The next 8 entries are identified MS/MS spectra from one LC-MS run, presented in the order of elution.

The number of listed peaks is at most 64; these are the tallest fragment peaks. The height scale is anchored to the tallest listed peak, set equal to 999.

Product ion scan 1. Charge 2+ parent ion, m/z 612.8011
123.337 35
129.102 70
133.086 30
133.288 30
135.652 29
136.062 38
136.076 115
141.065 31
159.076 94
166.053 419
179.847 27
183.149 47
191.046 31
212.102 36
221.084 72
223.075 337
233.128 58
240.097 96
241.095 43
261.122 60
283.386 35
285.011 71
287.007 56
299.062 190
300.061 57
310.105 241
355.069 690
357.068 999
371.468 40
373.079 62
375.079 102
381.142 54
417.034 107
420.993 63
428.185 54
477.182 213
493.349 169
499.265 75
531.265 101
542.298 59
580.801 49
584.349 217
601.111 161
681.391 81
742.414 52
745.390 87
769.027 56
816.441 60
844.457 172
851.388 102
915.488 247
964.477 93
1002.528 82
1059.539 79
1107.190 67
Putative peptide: YPIKNEVASGM(ox) (confident, 99%)
Calculated monoisotopic mass: 1223.5856 Da | Share of listed intensity explained: 38%
Peak assignments:
166.053	y1+
223.075	y2+
915.488	b8+
310.105	y3+
844.457	b7+
136.076	imm. Y
851.388	y8+
531.265	y10++
159.076	y2-CH4SO+
964.477	y9+
745.390	b6+
1002.528	b9+
681.391	PIKNEV internal
1059.539	b10+
499.265	y10-CH4SO++
261.122	b2+
233.128	a2+
381.142	y4+
580.801	precursor-CH4SO++

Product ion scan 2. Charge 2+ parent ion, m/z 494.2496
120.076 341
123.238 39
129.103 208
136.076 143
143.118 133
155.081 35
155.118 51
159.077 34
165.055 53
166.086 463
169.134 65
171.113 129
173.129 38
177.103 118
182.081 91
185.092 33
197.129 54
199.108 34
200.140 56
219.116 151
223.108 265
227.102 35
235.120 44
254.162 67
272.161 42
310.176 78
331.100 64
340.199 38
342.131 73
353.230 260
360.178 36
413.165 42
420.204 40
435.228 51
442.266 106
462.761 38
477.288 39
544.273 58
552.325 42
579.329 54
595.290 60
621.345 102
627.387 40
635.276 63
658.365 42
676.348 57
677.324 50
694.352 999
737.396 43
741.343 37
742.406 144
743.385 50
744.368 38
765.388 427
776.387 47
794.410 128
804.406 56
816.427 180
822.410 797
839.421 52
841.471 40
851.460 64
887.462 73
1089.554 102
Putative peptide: RPVPEDAGF (confident, 99%)
Calculated monoisotopic mass: 986.4821 Da | Share of listed intensity explained: 53%
Peak assignments:
694.352	b6+
822.410	b8+
166.086	y1+
765.388	b7+
223.108	y2+
353.230	b3+
794.410	a8+
342.131	PED internal
254.162	b2+
169.134	PV-CO internal
676.348	b6-H2O+
804.406	b8-H2O+
579.329	b5+
197.129	PV internal
677.324	b6-NH3+
737.396	a7+
413.165	PEDA internal
227.102	PE internal
199.108	PE-CO internal

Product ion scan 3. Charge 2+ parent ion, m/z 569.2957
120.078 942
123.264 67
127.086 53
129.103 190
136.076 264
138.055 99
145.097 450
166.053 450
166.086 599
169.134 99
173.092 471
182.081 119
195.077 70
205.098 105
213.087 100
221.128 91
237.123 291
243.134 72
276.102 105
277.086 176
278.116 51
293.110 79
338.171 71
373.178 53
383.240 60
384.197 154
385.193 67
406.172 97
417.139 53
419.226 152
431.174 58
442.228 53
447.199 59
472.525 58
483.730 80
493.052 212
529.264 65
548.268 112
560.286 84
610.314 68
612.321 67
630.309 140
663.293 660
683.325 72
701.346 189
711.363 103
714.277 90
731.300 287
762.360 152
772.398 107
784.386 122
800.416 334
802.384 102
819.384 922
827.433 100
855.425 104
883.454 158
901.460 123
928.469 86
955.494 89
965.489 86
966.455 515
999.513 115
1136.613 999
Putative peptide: TAEEKAAVTAF (confident, 99%)
Calculated monoisotopic mass: 1136.5714 Da | Share of listed intensity explained: 27%
Peak assignments:
166.086	y1+
173.092	b2+
145.097	a2+
800.416	b8+
237.123	y2+
701.346	b7+
883.454	b9-H2O+
419.226	y4-H2O+
630.309	b6+
901.460	b9+
965.489	y9+
560.286	precursor-H2O++
338.171	y3+
431.174	b4+
442.228	b9-H2O++

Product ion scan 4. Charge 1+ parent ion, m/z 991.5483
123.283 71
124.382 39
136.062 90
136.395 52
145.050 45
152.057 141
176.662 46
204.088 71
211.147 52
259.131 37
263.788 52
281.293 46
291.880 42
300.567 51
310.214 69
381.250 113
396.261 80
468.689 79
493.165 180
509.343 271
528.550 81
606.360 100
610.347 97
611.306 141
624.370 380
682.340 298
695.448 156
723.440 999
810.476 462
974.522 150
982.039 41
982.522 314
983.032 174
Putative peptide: LPVAKDVSY (confident, 99%)
Calculated monoisotopic mass: 990.5386 Da | Share of listed intensity explained: 65%
Peak assignments:
723.440	b7+
810.476	b8+
624.370	b6+
682.340	y6+
509.343	b5+
695.448	a7+
974.522	precursor-NH3+
611.306	y5+
381.250	b4+
606.360	b6-H2O+
396.261	PVAK internal
310.214	b3+
211.147	b2+

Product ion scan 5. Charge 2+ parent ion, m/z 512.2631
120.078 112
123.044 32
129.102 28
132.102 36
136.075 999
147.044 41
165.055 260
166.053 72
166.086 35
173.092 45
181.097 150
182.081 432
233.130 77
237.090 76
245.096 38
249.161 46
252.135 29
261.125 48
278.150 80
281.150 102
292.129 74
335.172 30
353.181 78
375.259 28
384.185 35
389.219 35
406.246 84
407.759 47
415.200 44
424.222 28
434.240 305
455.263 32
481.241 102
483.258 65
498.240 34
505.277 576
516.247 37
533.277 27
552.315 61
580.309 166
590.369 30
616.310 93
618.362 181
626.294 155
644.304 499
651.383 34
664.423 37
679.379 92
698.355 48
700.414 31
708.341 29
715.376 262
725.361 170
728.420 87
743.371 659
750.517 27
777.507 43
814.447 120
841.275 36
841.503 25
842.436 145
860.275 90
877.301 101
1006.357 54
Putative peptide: YPPGTQVVY (confident, 99%)
Calculated monoisotopic mass: 1022.5073 Da | Share of listed intensity explained: 57%
Peak assignments:
136.075	imm. Y
743.371	b7+
644.304	b6+
182.081	y1+
715.376	a7+
725.361	b7-H2O+
580.309	PPGTQV internal
626.294	b6-H2O+
842.436	b8+
814.447	a8+
481.241	PPGTQ internal
281.150	y2+
616.310	a6+
353.181	PPGT internal
233.130	a2+
483.258	PGTQV internal
261.125	b2+
415.200	b4+
516.247	b5+
384.185	PGTQ internal
498.240	b5-H2O+
252.135	PPG internal

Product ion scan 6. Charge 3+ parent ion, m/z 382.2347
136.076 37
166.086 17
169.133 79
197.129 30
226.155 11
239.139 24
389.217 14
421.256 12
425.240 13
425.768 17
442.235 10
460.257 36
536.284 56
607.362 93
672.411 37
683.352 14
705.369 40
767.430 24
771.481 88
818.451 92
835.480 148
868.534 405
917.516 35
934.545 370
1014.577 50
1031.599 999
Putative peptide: IPVLDRIRY (confident, 99%)
Calculated monoisotopic mass: 1143.6764 Da | Share of listed intensity explained: 72%
Peak assignments:
1031.599	y8+
934.545	y7+
835.480	y6+
607.362	y4+
818.451	y6-NH3+
169.133	PV-CO internal
1014.577	y8-NH3+
705.369	y5-NH3+
136.076	imm. Y
917.516	y7-NH3+
197.129	PV internal
425.240	PVLD internal
Probable co-eluting peptide: KPYAFDRVF (3+, m/z 381.54): y1+ 166.086, b2+ 226.155, b3+ 389.217, y3+ 421.256, b4+ 460.257, y4+ 536.284, y5+ 683.352

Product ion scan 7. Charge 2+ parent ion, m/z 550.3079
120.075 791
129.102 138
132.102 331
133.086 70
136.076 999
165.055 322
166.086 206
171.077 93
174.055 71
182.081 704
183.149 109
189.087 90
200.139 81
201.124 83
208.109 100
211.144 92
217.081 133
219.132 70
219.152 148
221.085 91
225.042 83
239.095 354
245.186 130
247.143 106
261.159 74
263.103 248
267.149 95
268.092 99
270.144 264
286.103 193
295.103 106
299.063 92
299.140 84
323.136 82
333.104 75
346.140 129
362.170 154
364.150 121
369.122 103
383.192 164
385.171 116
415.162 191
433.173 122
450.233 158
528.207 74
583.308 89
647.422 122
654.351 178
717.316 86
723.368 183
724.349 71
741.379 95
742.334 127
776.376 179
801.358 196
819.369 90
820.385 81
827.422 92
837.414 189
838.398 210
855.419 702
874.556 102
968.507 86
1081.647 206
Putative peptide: LPIGDSASNLL (confident, 99%)
Calculated monoisotopic mass: 1098.5921 Da | Share of listed intensity explained: 25%
Peak assignments:
855.419	b9+
132.102	y1+
838.398	b9-NH3+
837.414	b9-H2O+
723.368	b8-H2O+
776.376	y8+
654.351	b7+
383.192	PIGD internal
245.186	y2+
183.149	a2+
741.379	b8+
827.422	a9+
211.144	b2+
583.308	b6+
968.507	b10+

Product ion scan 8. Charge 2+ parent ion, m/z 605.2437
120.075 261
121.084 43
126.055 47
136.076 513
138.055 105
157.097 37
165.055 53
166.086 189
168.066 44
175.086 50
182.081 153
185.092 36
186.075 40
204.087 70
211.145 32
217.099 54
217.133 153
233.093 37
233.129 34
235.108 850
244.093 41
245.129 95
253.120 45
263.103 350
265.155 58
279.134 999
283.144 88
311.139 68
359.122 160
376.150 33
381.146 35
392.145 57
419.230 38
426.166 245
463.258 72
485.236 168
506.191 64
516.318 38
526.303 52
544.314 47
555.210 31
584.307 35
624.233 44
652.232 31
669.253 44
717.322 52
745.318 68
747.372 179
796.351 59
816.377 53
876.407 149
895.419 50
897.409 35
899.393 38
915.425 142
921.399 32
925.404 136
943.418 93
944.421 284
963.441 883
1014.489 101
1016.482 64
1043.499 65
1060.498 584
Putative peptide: DFYFDENPY (confident, 98%)
Calculated monoisotopic mass: 1208.4662 Da | Share of listed intensity explained: 39%
Peak assignments:
279.134	y2+
235.108	a2+
136.076	imm. Y
263.103	b2+
426.166	b3+
359.122	DEN internal
182.081	y1+
506.191	FDEN internal
392.145	FDE internal
376.150	y3-NH3+
555.210	YFDE internal

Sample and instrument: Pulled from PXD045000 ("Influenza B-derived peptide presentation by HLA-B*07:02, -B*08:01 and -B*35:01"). Sample source (organism): Homo sapiens. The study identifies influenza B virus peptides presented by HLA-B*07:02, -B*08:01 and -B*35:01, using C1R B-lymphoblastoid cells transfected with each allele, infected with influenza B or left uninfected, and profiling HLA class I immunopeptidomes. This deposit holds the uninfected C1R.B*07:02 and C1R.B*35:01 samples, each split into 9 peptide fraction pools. Recorded for this sample: strain: C1R.B*35:01; material: B-lymphoblastoid cells; genotype: transfected with HLA-B*35:01; treatment: uninfected; extract: HLA class I peptides immunopurified with W6/32 antibody; fraction: pool 4. No digest: the peptides were measured without adding a protease. Data acquired on Q Exactive.